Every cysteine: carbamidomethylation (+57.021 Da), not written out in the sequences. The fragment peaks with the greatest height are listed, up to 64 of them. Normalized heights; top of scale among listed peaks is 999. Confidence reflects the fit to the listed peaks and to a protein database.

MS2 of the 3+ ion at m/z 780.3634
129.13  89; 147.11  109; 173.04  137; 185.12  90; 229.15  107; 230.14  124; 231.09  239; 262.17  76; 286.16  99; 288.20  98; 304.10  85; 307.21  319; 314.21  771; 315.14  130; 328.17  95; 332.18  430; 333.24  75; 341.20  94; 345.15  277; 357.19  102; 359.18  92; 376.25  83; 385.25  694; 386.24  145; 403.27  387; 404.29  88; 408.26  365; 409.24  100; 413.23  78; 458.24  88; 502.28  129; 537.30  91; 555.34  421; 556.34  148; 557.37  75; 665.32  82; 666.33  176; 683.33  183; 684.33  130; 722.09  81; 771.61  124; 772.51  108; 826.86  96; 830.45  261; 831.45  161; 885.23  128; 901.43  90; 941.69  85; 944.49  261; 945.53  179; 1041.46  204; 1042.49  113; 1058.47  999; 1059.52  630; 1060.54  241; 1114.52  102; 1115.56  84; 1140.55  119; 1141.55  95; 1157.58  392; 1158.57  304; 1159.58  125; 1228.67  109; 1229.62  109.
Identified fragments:
* 901.43 = y6
* 1114.52 = y8
* 722.09 = y11^2
* 771.61 = y12^2
* 885.23 = y14^2
* 941.69 = y15^2
* 230.14 = b2
* 345.15 = b3
* 328.17 = b3-17
* 458.24 = b4 or y3-17
* 1115.56 = y8+i
Suggested sequence: DNDIIVQVNDVNVEHCYHR [highly likely, 90%]
Modified residues: only the fixed ones | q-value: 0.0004 | Precursor neutral mass: 2338.068 Da | Order not fixed by the main ion series: D1-N2, V6-Q7, N9-V11, N12-V13, E14-R19

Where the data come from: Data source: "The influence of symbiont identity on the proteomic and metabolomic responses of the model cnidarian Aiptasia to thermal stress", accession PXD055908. Source organism: Exaiptasia diaphana. Sample conditions: material: host tissue fraction (symbionts removed). Proteins were proteolysed with trypsin. Which instrument and fragmentation? Orbitrap Fusion Lumos and HCD. Low-resolution MS/MS; allow 0.5 m/z on fragment masses.